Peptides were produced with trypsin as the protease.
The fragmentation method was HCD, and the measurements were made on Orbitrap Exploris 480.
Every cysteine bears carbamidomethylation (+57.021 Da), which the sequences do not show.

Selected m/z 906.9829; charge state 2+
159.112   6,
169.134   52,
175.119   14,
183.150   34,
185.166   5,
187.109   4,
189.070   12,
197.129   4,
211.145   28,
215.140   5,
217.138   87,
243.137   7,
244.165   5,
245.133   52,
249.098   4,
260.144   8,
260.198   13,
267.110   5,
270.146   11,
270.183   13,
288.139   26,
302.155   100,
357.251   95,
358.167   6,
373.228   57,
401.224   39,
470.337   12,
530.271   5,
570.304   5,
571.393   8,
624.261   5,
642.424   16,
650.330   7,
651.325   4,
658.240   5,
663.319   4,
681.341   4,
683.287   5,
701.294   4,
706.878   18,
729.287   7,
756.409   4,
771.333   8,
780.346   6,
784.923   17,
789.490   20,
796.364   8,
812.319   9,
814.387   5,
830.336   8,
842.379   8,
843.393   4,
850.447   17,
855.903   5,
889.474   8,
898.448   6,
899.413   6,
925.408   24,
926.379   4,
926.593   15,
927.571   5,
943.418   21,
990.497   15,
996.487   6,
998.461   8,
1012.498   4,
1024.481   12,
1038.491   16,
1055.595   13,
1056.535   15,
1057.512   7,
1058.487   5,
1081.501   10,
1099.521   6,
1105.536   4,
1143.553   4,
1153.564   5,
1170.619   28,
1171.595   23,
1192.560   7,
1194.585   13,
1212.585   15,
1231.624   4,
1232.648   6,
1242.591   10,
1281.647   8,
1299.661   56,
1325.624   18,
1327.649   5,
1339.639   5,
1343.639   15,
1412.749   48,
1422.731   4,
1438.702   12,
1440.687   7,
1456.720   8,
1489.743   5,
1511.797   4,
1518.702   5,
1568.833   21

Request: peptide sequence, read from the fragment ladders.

From precursor m/z 906.9829 and charge 2+, the neutral mass comes to 1811.951 Da.

Series: y; read from: C-terminus; start: water plus a proton (19.018):
y2 260.198: +241.180 = possibly K + L/I
y3 357.251: +97.053 = P
y4 470.337: +113.086 = L/I
y6 642.424: +172.087 = possibly A + T
y7 789.490: +147.066 = F
y9 1055.595: +266.105 = possibly E + H
y10 1170.619: +115.024 = D
y11 1299.661: +129.042 = E
y12 1412.749: +113.088 = L/I
y(n) 1568.833: +156.084 = possibly R, or G + V
Spacing between the final y ion and MH+: 244.13 = possibly F + P, or L/I + M

b ladder from the N-terminus, baseline proton = 1.007:
b2 245.133: +244.126 = possibly F + P, or L/I + M
b3 302.155: +57.022 = G
b4 401.224: +99.069 = V
b(n) 1024.481: +623.257 = an unassigned stretch
b(n) 1242.591: +218.110 = possibly A + F
b(n) 1343.639: +101.048 = T
b(n) 1456.720: +113.081 = L/I
Gap between the last b ion and the whole peptide (MH+, less water): 338.23 = an unassigned stretch

Across the two ladders, b 1242.591 to the complement of y 642.424: 71.05 = A

Combined: <gap 244.126>GVLED<gap 266.105>FATLP<gap 241.180>. These steps give only the mass of each gap. L = Leu or Ile.

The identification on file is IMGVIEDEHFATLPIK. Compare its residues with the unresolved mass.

244.126 Da is IM, whose residues add up to 244.125.
266.105 Da is EH, whose residues add up to 266.102.
241.180 Da is IK, whose residues add up to 241.179.
Total: 1811.949 Da calculated, 1811.951 Da from the precursor.

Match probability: 99%
Peak annotations:
b3	302.155
y3	357.251
a2	217.138
a4	373.228
y11	1299.661
b2	245.133
y12	1412.749
b4	401.224
int. LP-CO	183.150
int. LP	211.145
y10	1170.619
int. MGV	288.139
y14	1568.833
y7	789.490
b12-H2O	1325.624
y12²⁺	706.878
y14²⁺	784.923
y15²⁺	850.447
y6	642.424
b12	1343.639
int. GVI	270.183
y9	1055.595
y2	260.198
b13-H2O	1438.702
y4	470.337
b9	1024.481
int. MG	189.070
b11	1242.591
y11-H2O	1281.647
b13	1456.720
y11²⁺	650.330
int. IE	243.137
a9	996.487
int. TL	215.140
int. EH	267.110
b12-H2O²⁺	663.319
int. EH-H2O	249.098
int. TL-H2O	197.129
y13²⁺	756.409